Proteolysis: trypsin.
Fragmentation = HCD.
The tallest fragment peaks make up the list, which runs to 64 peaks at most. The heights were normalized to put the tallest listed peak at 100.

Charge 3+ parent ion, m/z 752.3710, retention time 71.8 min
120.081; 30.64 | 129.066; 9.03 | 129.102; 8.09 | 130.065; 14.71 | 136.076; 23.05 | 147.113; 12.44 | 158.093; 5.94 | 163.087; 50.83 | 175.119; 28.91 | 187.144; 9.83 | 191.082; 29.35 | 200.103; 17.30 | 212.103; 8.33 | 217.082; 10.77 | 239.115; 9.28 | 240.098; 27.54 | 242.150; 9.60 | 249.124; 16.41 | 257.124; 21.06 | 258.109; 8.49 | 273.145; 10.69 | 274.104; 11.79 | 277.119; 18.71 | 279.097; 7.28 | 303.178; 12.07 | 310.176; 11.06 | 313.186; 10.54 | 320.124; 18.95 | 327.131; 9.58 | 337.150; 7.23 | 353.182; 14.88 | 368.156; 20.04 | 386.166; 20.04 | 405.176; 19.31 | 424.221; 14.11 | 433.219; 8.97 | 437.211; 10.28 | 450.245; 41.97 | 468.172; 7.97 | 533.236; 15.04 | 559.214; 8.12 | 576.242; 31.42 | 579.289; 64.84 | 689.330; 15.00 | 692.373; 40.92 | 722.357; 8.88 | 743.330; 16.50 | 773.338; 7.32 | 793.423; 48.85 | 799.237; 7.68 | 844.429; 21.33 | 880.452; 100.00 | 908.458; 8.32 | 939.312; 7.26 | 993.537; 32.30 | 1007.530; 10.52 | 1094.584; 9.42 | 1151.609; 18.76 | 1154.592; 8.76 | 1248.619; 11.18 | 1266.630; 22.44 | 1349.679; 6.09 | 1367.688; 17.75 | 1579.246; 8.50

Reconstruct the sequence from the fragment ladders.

At charge 3+, a precursor m/z of 752.3710 gives a neutral mass of 2254.091 Da.

The y series is read from the C-terminus and starts from water plus a proton (19.018):
y1 175.119: +156.101 = R
y2 303.178: +128.059 = Q
y3 450.245: +147.067 = F
y4 579.289: +129.044 = E
y5 692.373: +113.084 = L/I
y6 793.423: +101.050 = T
y7 880.452: +87.029 = S
y8 993.537: +113.085 = L/I
y9 1094.584: +101.047 = T
y10 1151.609: +57.025 = G
y11 1266.630: +115.021 = D
y12 1367.688: +101.058 = T
How far from the last y ion to MH+? 887.41 = an open gap

b ions read from the N-terminal end; the starting point is a proton (1.007):
b1 191.082: +190.075 = F with the terminal +43.01
b2 320.124: +129.042 = E
b4 576.242: +256.118 = a gap consistent with Q + Q
b5 689.330: +113.088 = L/I

From b 689.330, y 1367.688 and the neutral mass: 199.09 = a mass that would fit A + Q

Putting the steps together: [+43.0058]-FE[256.118]L[199.09]TDGTLSTLEFQR. This is not a full sequence. Any L could be I.

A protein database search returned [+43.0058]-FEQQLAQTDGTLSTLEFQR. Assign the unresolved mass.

- QQ: calculated 256.117, observed 256.118
- AQ: calculated 199.096, observed 199.09
The whole peptide comes to 2254.087 Da, against 2254.091 measured.

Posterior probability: 0.99
Fragment assignments: Imm-F = 120.081, y1-NH3 = 158.093, a1 = 163.087, y1 = 175.119, b1 = 191.082, int AQ = 200.103, int TD = 217.082, int EQ-H2O = 240.098, int QL = 242.150, int EF-CO = 249.124, int QQ = 257.124, int EQ = 258.109, int TDG = 274.104, int EF = 277.119, y2 = 303.178, int QLA = 313.186, b2 = 320.124, int EQQ-H2O = 368.156, int EQQ = 386.166, int EFQ = 405.176, y3-NH3 = 433.219, y3 = 450.245, b4-NH3 = 559.214, b4 = 576.242, y4 = 579.289, b5 = 689.330, y5 = 692.373, b6-NH3 = 743.330, y6 = 793.423, y7 = 880.452, y8 = 993.537, y9 = 1094.584, y10 = 1151.609, y11-H2O = 1248.619, y11 = 1266.630, y12-H2O = 1349.679, y12 = 1367.688